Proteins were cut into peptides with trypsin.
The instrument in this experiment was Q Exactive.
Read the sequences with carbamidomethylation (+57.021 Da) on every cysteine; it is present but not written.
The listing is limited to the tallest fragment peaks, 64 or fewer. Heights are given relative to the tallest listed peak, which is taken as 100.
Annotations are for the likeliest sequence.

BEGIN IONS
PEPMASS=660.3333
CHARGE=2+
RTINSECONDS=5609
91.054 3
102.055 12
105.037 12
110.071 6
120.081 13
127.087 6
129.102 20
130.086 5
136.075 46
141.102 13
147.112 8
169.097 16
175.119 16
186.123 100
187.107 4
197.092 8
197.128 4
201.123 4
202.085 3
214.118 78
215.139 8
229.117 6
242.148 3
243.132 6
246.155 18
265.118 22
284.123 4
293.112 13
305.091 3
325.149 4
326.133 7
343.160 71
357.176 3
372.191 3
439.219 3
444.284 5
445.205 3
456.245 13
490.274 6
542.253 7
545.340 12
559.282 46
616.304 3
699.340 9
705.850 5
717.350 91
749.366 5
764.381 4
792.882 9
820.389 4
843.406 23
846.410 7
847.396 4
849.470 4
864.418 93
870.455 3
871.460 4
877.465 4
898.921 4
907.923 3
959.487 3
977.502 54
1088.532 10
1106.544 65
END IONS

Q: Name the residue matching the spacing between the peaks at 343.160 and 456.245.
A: Observed 113.085, residue mass 113.084, matched to leucine or isoleucine (L/I).

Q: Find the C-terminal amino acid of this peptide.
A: Arginine, written R.

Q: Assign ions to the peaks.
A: 175.119 y1+ +R; 246.155 y2+ +A; 559.282 y5+ +PSE; 717.350 y7+ +GT; 864.418 y8+ +F; 977.502 y9+ +L; 1106.544 y10+ +E; 214.118 b2+ +NV; 343.160 b3+ +E; 456.245 b4+ +L; 445.205 y4-NH3+; 542.253 y5-NH3+; 699.340 y7-H2O+; 846.410 y8-H2O+; 847.396 y8-NH3+; 959.487 y9-H2O+; 1088.532 y10-H2O+; 197.092 b2-NH3+; 325.149 b3-H2O+; 326.133 b3-NH3+; 439.219 b4-NH3+; 186.123 a2+; 201.123 int(VE-CO); 215.139 int(EL-CO); 229.117 int(VE); 243.132 int(EL); 102.055 imm. E; 120.081 imm. F

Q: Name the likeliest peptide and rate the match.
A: {"NVELFGTPSEAR": "high, 99%"}